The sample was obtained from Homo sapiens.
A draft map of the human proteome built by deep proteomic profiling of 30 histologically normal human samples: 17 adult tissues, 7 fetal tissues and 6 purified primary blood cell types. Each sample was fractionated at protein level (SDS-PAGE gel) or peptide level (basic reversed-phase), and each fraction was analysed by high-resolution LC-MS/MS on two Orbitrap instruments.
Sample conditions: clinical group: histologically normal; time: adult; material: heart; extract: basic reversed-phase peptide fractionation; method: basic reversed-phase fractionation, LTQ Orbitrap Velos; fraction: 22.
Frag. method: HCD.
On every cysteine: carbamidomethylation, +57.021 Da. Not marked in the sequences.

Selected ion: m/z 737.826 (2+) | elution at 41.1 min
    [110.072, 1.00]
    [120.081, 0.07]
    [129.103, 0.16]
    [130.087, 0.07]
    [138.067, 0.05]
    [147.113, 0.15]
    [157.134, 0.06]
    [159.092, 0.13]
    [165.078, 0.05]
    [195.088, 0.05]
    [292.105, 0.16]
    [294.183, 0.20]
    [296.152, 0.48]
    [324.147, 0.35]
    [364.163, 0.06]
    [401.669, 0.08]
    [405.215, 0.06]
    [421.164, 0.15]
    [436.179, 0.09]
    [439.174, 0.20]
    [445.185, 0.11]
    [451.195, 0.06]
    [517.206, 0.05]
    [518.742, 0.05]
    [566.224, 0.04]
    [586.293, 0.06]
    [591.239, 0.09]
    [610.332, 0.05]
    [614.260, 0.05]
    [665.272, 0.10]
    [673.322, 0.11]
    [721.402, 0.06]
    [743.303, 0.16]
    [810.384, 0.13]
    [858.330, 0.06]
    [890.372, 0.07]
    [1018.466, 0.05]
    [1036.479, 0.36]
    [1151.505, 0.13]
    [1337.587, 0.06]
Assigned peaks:
| m/z | ion |
|---|---|
| 147.113 | y1+ |
| 294.183 | y2+ |
| 586.293 | y4+ |
| 673.322 | y5+ |
| 810.384 | y6+ |
| 1036.479 | y8+ |
| 518.742 | y8++ |
| 1151.505 | y9+ |
| 1337.587 | y10+ |
| 324.147 | b2+ |
| 439.174 | b3+ |
| 665.272 | b5+ |
| 401.669 | b6++ |
| 445.185 | b7++ |
| 591.239 | b9++ |
| 129.103 | y1-H2O+ |
| 130.087 | y1-NH3+ |
| 405.215 | y3-H2O+ |
| 1018.466 | y8-H2O+ |
| 421.164 | b3-H2O+ |
| 436.179 | b7-H2O++ |
| 296.152 | a2+ |
| 364.163 | int PEH |
| 451.195 | int PEHS |
| 517.206 | int EHSY |
| 614.260 | int PEHSY |
| 743.303 | int PEHSYE |
| 110.072 | imm H |
| 120.081 | imm F |
| 159.092 | imm W |
Proposed peptide: HWDPEHSYEFK
Reliability: firm, 99%
Molecular formula: C69H87N17O20; Share of listed intensity explained: 88%; Species: Homo sapiens; Order not fixed by the main ion series: P4-E5, Y8-E9